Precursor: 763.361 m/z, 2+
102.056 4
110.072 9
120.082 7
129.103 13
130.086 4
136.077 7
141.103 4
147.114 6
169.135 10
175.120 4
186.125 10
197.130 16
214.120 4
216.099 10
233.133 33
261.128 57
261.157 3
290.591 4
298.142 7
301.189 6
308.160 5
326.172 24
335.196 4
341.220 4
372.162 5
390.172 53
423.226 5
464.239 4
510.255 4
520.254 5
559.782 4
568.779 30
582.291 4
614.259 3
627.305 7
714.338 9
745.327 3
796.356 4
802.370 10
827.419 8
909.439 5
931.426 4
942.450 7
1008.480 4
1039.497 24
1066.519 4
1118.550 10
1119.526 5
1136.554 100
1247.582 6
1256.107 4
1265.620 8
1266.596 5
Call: M[Oxidation]LEPPDLSYETSK (near certain, 99%)
Formula: C66H104N14O25S
Monoisotopic mass: 1524.7018 Da
Share of listed intensity explained: 76%
Bonds covered: 10 of 12
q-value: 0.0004
Peptide ends: one end was not made by the enzyme
Fragment assignments:
- y10, 1136.554
- b2, 261.128
- b3, 390.172
- a2, 233.133
- y10++, 568.779
- b3-CH4SO, 326.172
- y9, 1039.497
- b2-CH4SO, 197.130
- y1-H2O, 129.103
- y10-H2O, 1118.550
- y6, 714.338
- y7, 827.419
- y5, 627.305
- imm(Y), 136.077
- y8, 942.450
- y1, 147.114
- y11-H2O, 1247.582
- b4-CH4SO, 423.226
- y9++, 520.254
- b3-H2O, 372.162
- y10-NH3, 1119.526
- imm(E), 102.056
- internal PPDLS, 510.255
- y3, 335.196
- y4, 464.239
- y10-H2O++, 559.782
- y1-NH3, 130.086

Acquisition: This sample is of Saccharomyces cerevisiae origin. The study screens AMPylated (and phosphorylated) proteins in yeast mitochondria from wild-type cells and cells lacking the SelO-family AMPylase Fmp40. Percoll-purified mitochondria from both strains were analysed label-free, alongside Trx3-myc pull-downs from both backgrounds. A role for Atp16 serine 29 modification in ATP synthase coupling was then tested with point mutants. Recorded for this sample: material: mitochondria; genotype: fmp40 deletion; method: Orbitrap Exploris 480, DDA positive mode. Protease for the digest: trypsin. The experiment used HCD for fragmentation.